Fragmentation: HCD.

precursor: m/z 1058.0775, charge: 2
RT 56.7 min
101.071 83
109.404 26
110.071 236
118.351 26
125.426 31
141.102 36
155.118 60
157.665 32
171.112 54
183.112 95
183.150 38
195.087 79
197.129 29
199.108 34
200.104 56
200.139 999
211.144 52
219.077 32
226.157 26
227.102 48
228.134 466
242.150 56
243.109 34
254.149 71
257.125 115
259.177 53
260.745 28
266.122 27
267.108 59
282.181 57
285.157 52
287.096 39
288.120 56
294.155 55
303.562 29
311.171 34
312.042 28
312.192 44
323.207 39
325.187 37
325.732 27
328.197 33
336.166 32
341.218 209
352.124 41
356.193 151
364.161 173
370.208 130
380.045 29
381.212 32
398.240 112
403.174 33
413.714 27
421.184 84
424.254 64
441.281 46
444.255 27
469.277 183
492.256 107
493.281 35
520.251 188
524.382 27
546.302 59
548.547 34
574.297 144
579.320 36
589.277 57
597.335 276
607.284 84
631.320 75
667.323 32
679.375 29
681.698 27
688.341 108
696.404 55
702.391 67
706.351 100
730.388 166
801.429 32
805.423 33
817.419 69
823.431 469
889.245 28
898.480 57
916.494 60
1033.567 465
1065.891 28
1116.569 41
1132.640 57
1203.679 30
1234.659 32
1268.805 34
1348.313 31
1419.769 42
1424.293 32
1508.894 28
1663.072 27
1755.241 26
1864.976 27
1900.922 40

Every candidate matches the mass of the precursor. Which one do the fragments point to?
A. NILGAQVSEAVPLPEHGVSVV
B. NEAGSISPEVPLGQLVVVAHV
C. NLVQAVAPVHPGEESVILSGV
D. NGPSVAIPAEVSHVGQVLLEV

A, i.e. NILGAQVSEAVPLPEHGVSVV. How many b and y ions does each candidate match? 10 for A, 0 for B, 3 for C and 0 for D.

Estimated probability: 0.99
Labelled peaks: 823.431 = y(8), 1033.567 = y(10), 1132.640 = y(11), 1203.679 = y(12), 228.134 = b(2), 341.218 = b(3), 398.240 = b(4), 469.277 = b(5), 597.335 = b(6), 696.404 = b(7), 805.423 = y(8)-H2O, 323.207 = b(3)-H2O, 381.212 = b(4)-NH3, 579.320 = b(6)-H2O, 679.375 = b(7)-NH3, 200.139 = a(2), 441.281 = a(5), 171.112 = int(LG), 183.150 = int(PL-CO), 195.087 = int(HG), 197.129 = int(VP), 199.108 = int(PE-CO), 200.104 = int(AQ), 211.144 = int(PL), 227.102 = int(PE), 242.150 = int(LGA), 257.125 = int(GAQ), 267.108 = int(EH), 288.120 = int(SEA), 294.155 = int(HGV), 356.193 = int(GAQV), 364.161 = int(PEH), 370.208 = int(LGAQ), 421.184 = int(PEHG), 520.251 = int(PEHGV), 574.297 = int(PLPEH), 607.284 = int(PEHGVS), 631.320 = int(PLPEHG), 101.071 = imm. Q, 110.071 = imm. H